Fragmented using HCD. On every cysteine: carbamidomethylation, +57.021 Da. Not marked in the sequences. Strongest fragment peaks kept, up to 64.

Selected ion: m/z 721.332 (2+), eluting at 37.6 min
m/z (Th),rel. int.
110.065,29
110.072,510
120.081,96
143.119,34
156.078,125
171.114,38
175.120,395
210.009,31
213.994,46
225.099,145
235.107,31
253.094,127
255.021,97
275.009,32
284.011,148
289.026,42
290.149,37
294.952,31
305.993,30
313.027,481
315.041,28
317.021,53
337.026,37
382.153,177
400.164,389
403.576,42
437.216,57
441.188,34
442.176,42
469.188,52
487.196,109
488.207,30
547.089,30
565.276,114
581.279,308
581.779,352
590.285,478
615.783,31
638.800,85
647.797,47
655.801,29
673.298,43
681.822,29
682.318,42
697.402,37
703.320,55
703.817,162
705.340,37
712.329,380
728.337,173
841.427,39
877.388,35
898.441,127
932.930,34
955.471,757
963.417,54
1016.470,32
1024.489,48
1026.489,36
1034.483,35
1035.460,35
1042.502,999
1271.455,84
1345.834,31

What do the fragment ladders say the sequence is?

In neutral form, the 2+ precursor at m/z 721.332 has a mass of 1440.649 Da.

We read the y series from the C-terminus, starting from water plus a proton (19.018):
y1 175.120: +156.102 = R
y2 290.149: +115.029 = D
y3 437.216: +147.067 = F
y4 565.276: +128.060 = Q
y5 728.337: +163.061 = Y
y6 841.427: +113.090 = L/I
y7 898.441: +57.014 = G
y8 955.471: +57.030 = G
y9 1042.502: +87.031 = S
Intact peptide (MH+) less the final y ion: 399.15 = a gap, left open

The b ladder begins at 1.007 (a proton) and is read from the N-terminus:
b? 400.164: +399.157 = a gap, left open
b? 487.196: +87.032 = S
b? 877.388: +390.192 = a gap, left open

From these steps alone: <399.157>SGGLYQFDR. Mass does not tell L from I, so L stands for either.

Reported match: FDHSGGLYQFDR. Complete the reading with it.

399.157 Da is FDH, whose residues add up to 399.154.
Total: 1440.642 Da calculated, 1440.649 Da from the precursor.

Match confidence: almost certain, 99%
Annotated peaks:
y1 175.120
y2 290.149
y3 437.216
y4 565.276
y5 728.337
y6 841.427
y7 898.441
y8 955.471
y9 1042.502
y10^2+ 590.285
y11^2+ 647.797
b3 400.164
b4 487.196
b8 877.388
y9-H2O 1024.489
y10-H2O^2+ 581.279
b3-H2O 382.153
b4-H2O 469.188
a2 235.107
precursor-H2O^2+ 712.329
internal-GL-CO 143.119
internal-GL 171.114
internal-HS 225.099
internal-DH 253.094
imm. H 110.072
imm. F 120.081
y10-H2O^2+ isotope 581.779